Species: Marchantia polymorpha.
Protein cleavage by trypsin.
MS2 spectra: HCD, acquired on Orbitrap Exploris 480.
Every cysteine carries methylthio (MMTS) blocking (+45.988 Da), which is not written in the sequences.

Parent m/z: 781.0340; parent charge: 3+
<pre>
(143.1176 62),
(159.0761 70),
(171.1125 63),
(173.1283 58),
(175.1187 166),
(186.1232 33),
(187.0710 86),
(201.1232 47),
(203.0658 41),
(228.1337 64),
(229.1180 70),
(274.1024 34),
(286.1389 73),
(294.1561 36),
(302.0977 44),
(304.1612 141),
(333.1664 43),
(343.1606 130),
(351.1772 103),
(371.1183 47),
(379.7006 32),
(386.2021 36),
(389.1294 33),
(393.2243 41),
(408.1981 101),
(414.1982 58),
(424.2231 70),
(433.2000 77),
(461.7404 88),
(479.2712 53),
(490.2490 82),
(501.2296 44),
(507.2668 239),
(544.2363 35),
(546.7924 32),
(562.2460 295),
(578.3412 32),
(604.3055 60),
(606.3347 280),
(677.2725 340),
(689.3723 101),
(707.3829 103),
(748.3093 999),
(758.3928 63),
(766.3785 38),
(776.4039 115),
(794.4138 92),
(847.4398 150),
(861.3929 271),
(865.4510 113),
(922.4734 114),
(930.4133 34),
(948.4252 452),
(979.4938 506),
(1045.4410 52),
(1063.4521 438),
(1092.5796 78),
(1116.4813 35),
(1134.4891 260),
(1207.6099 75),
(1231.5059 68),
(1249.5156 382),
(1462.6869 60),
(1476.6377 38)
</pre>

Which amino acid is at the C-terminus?
Arginine, R.

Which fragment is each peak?
175.1187 is y(1) +R, 304.1612 is y(2) +E, 433.2000 is y(3) +E, 562.2460 is y(4) +E, 677.2725 is y(5) +D, 748.3093 is y(6) +A, 861.3929 is y(7) +I, 948.4252 is y(8) +S, 1063.4521 is y(9) +D, 1134.4891 is y(10) +A, 1249.5156 is y(11) +D, 1476.6377 is y(14) +GGL, 351.1772 is b(3) +NVH, 408.1981 is b(4) +G, 507.2668 is b(5) +V, 606.3347 is b(6) +V, 707.3829 is b(7) +T, 794.4138 is b(8) +S, 865.4510 is b(9) +A, 922.4734 is b(10) +G, 461.7404 is b(10)^2, 979.4938 is b(11) +G, 490.2490 is b(11)^2, 1092.5796 is b(12) +L, 546.7924 is b(12)^2, 1207.6099 is b(13) +D, 604.3055 is b(13)^2, 544.2363 is y(4)-18, 930.4133 is y(8)-18, 1045.4410 is y(9)-18, 1116.4813 is y(10)-18, 1231.5059 is y(11)-18, 333.1664 is b(3)-18, 689.3723 is b(7)-18, 776.4039 is b(8)-18, 847.4398 is b(9)-18, 424.2231 is b(9)-18^2, 1462.6869 is b(16)-18, 186.1232 is a(2), 479.2712 is a(5), 578.3412 is a(6), 143.1176 is internal GL-28, 159.0761 is internal SA, 171.1125 is internal GL, 173.1283 is internal VT-28, 187.0710 is internal DA, 201.1232 is internal VT, 203.0658 is internal DS, 228.1337 is internal GGL, 229.1180 is internal LD, 274.1024 is internal ADS, 286.1389 is internal GLD, 294.1561 is internal VHG, 302.0977 is internal DAD, 343.1606 is internal GGLD, 389.1294 is internal DADS, 393.2243 is internal VHGV

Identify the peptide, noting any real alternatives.
NVHGVVTSAGGLDADSIADEEER (prob. 0.99)

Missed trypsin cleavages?
Missed cleavages: none.

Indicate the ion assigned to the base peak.
The m/z 748.3093 peak is y(6), meaning the last 6 residues (ADEEER), charge 1+.

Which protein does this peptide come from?
Biotin carboxyl carrier protein of acetyl-CoA carboxylase (AXG93_369s1080, A0A176VSK0), residues 134 to 156; it is shared, with other genes numbering 1.